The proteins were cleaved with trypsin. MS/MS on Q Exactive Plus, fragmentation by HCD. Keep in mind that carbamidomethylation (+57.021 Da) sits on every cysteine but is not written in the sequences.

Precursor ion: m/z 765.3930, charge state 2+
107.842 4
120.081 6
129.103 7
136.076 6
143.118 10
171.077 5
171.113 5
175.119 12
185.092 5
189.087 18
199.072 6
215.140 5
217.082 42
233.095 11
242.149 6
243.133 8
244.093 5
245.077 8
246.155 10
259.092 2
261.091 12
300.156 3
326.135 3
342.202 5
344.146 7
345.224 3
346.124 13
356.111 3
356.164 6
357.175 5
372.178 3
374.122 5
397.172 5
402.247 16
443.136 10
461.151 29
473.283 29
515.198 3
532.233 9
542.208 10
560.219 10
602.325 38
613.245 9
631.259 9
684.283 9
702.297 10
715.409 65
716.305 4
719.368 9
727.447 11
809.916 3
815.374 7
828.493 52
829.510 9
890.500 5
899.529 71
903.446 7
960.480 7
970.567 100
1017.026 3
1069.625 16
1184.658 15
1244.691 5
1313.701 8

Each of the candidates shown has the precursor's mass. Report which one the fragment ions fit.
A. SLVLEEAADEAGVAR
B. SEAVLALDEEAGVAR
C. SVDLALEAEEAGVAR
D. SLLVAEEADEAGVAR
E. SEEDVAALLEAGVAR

The answer is E, SEEDVAALLEAGVAR. Matching the b and y ions to the spectrum gives 6 for A, 8 for B, 6 for C, 6 for D and 20 for E.

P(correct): 99%
Labelled peaks:
  175.119 y1
  246.155 y2
  345.224 y3
  402.247 y4
  473.283 y5
  602.325 y6
  715.409 y7
  828.493 y8
  899.529 y9
  970.567 y10
  1069.625 y11
  1184.658 y12
  1313.701 y13
  217.082 b2
  346.124 b3
  461.151 b4
  560.219 b5
  631.259 b6
  702.297 b7
  815.374 b8
  199.072 b2-H2O
  443.136 b4-H2O
  542.208 b5-H2O
  613.245 b6-H2O
  684.283 b7-H2O
  189.087 a2
  143.118 internal-VA-CO
  171.113 internal-VA
  215.140 internal-LE-CO
  242.149 internal-VAA
  243.133 internal-LE
  245.077 internal-ED
  259.092 internal-EE
  326.135 internal-EDV-H2O
  344.146 internal-EDV
  356.111 internal-EED-H2O
  357.175 internal-DVAA
  374.122 internal-EED